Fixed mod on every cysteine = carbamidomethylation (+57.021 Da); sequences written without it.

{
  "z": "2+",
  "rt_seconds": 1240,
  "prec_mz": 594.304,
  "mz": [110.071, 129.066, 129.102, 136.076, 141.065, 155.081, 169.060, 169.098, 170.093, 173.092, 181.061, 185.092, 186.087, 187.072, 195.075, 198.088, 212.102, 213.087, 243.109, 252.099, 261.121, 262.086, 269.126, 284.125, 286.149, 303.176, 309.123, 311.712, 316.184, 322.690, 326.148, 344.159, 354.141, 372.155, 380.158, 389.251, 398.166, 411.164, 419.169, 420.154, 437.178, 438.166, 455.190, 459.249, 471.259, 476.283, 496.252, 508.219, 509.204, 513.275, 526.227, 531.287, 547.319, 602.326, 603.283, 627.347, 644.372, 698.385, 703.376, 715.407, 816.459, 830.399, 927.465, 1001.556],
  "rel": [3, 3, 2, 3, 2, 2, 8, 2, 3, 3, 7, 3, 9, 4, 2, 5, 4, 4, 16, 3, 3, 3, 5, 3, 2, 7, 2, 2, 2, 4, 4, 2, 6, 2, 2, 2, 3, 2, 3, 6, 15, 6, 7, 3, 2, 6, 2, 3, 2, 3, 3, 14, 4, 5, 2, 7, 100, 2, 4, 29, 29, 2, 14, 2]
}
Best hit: EGGQTAPASTRL [99%]
Mods: none
Chemical formula: C48H82N16O19
Calculated mass: 1186.5942 Da
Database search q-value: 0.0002
Peptide ends: one end was not made by the enzyme
Assigned peaks: int(TA-H2O) at 155.081 | b2-H2O+ at 169.060 | int(AP) at 169.098 | int(TA) at 173.092 | int(GQ) at 186.087 | b2+ at 187.072 | int(GGQ) at 243.109 | y6++ at 322.690 | a4+ at 344.159 | b4-H2O+ at 354.141 | b4+ at 372.155 | y3+ at 389.251 | b5-H2O+ at 455.190 | y4+ at 476.283 | int(PASTR) at 513.275 | b6-H2O+ at 526.227 | y5+ at 547.319 | y6-NH3+ at 627.347 | y6+ at 644.372 | y7-NH3+ at 698.385 | y7+ at 715.407 | y8+ at 816.459

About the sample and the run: The sample originates from Homo sapiens. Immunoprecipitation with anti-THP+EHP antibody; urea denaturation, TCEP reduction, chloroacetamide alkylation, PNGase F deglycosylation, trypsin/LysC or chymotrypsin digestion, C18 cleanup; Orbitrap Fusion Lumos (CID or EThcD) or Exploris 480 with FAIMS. Sample conditions: material: urine; method: Orbitrap Exploris 480, FAIMS 3 compensation voltages, 180 min gradient. Protein digestion was performed with trypsin. For these spectra the fragmentation method was HCD.